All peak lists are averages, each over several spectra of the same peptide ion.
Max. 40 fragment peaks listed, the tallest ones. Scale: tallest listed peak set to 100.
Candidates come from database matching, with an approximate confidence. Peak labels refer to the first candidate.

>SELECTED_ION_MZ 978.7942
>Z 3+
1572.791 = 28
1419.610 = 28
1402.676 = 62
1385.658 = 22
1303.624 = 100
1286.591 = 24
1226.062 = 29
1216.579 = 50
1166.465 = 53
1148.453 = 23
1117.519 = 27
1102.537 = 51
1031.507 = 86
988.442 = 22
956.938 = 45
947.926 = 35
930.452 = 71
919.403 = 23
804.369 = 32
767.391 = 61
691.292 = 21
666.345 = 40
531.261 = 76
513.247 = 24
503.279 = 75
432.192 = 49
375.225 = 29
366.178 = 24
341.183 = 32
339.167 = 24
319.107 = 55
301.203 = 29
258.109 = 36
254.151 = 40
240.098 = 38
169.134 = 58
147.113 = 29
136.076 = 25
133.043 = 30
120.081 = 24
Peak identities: y1 +K at 147.11, y3 +VE at 375.23, y5 +GA at 503.28, y6 +Y at 666.35, y7 +T at 767.39, y8 +Y at 930.45, y9 +T at 1031.51, y10 +A at 1102.54, y11 +N at 1216.58, y12 +S at 1303.62, y13 +V at 1402.68, y15 +GI at 1572.79, b3 +TGC(cam) at 319.11, b4 +L at 432.19, b5 +V at 531.26, b6 +C(cam) at 691.29, b7 +L at 804.37, b8 +D at 919.40, b10 +SC(cam) at 1166.47, b13 +PVG at 1419.61, y12-17 at 1286.59, y13-17 at 1385.66, b5-18 at 513.25, b10-18 at 1148.45, int. PVG at 254.15, imm. C(cam) at 133.04, imm. Y at 136.08
What it could be:
#1 TGC(cam)LVC(cam)LDSC(cam)PVGIVSNATYTYGAVEK 0.99
Monoisotopic mass: 2933.3609 Da
Taxon: Escherichia coli

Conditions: The sample was taken from Escherichia coli. Dissociation method: HCD.